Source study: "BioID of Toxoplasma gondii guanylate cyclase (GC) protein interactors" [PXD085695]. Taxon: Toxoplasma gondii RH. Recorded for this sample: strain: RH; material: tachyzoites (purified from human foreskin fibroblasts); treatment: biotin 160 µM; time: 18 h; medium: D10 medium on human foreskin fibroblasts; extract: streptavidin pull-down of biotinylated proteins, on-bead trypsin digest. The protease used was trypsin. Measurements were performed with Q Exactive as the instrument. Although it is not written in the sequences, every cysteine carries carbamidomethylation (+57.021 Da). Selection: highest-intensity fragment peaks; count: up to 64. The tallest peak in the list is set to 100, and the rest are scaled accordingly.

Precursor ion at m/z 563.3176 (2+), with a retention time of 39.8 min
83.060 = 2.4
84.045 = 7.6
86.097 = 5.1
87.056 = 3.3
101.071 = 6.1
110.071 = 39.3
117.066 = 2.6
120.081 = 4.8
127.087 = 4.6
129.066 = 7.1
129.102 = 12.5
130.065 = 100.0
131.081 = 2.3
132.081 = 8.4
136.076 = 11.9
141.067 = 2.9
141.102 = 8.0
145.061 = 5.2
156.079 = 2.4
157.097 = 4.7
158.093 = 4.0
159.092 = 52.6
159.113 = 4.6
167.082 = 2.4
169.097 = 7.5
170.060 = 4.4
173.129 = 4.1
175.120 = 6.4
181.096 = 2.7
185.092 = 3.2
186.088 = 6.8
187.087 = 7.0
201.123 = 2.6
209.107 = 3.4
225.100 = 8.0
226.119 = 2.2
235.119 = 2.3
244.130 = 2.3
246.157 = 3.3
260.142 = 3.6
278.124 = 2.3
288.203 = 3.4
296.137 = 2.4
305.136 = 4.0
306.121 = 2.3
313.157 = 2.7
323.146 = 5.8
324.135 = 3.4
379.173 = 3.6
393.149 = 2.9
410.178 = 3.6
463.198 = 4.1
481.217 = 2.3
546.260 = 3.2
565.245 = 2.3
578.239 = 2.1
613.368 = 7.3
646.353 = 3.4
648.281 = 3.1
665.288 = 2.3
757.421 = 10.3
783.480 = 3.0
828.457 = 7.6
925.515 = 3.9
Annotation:
175.120	y1+ +R
288.203	y2+ +L
613.368	y5+ +PVE
757.421	y7+ +GS
828.457	y8+ +A
925.515	y9+ +P
201.123	b2+ +VT
158.093	y1-NH3+
173.129	a2+
84.045	E-H2O immonium
86.097	L/I immonium
Sequences that fit:
1. VTPAGSPVELR	probable, 90%
PTMs: none
Chemical formula: C49H84N14O16
Calculated mass: 1124.6190 Da
Explained intensity: 13%
Backbone bonds with an ion: 6 of 10
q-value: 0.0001
Source protein: fructose-bisphosphatase (BN1205_043910, B6KIC4)
Location: 171-181
Species: Toxoplasma gondii
Measured neutral mass: 1124.621 Da
Order taken from the database: V1-T2, G5-S6, P7-E9